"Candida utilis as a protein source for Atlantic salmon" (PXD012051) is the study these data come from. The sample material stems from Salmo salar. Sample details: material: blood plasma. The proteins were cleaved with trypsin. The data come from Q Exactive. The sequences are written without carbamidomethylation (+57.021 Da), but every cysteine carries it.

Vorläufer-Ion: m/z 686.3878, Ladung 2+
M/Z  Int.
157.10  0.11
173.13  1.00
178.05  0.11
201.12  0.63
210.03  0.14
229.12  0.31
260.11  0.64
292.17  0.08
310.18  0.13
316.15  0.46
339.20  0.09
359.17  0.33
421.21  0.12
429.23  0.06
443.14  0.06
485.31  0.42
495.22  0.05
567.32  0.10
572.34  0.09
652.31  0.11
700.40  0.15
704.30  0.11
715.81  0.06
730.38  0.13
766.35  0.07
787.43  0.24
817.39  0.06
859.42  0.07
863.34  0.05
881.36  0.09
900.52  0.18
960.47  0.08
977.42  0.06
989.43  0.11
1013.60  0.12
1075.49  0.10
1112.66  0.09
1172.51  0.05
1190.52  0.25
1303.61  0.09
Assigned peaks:
* 485.31 = y4
* 572.34 = y5
* 700.40 = y7
* 787.43 = y8
* 900.52 = y9
* 1013.60 = y10
* 1112.66 = y11
* 260.11 = b2
* 359.17 = b3
* 339.20 = PLQ internal
Peptide call: MQVILSGASPLQK
Match probability: 50%
Not ruled out: MQVLLSGASPLQK (prob. 50%)
Leucine and isoleucine cannot be told apart here.
Measured neutral mass: 1370.761 Da